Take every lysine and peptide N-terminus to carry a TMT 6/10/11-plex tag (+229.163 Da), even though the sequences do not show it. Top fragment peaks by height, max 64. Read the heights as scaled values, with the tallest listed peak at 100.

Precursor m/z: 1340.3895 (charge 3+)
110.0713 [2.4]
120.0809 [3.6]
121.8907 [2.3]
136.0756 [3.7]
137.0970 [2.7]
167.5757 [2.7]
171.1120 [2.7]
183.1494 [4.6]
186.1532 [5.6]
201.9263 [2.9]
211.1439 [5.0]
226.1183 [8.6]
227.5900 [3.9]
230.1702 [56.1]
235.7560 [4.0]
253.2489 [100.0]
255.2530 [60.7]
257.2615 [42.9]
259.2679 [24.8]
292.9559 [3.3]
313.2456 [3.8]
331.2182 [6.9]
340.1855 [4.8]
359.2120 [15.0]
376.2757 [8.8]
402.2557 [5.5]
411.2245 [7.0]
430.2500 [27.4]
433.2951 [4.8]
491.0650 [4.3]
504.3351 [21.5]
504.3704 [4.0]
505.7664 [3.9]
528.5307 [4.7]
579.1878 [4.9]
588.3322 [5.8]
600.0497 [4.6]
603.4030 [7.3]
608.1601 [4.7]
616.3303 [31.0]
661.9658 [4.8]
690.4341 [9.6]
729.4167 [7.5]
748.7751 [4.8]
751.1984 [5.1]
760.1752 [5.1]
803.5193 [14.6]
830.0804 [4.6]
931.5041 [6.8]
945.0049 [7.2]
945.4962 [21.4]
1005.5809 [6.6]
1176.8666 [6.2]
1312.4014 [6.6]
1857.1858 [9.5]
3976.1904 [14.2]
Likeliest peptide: EAWLTDSIEKQEPQPLEAYDLVSDLSVAGK
Confidence in the match: fairly confident
Modified residues: only the fixed ones
Monoisotopic mass: 4018.1395 Da
From protein: Poly [ADP-ribose] polymerase (KIW84_074439, A0A9D4VTX5)
Ion assignments: 230.1702 -> intact tag | 616.3303 -> b(3)+ | 430.2500 -> b(2)+ | 504.3351 -> y(3)+ | 945.4962 -> b(6)+ | 359.2120 -> b(1)+ | 803.5193 -> y(6)+ | 690.4341 -> y(5)+ | 376.2757 -> y(1)+ | 729.4167 -> b(4)+ | 603.4030 -> y(4)+ | 945.0049 -> b(12)++ | 411.2245 -> internal PLEA | 331.2182 -> a(1)+ | 1005.5809 -> y(8)+ | 588.3322 -> a(3)+ | 433.2951 -> y(2)+ | 340.1855 -> internal PLE | 136.0756 -> imm(Y)

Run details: Species sampled: Lathyrus oleraceus subsp. oleraceus. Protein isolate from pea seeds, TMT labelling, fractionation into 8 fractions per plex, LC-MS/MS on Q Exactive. Sample conditions: material: seed protein isolate. Protein digestion was performed with trypsin. Spectra were acquired on Q Exactive.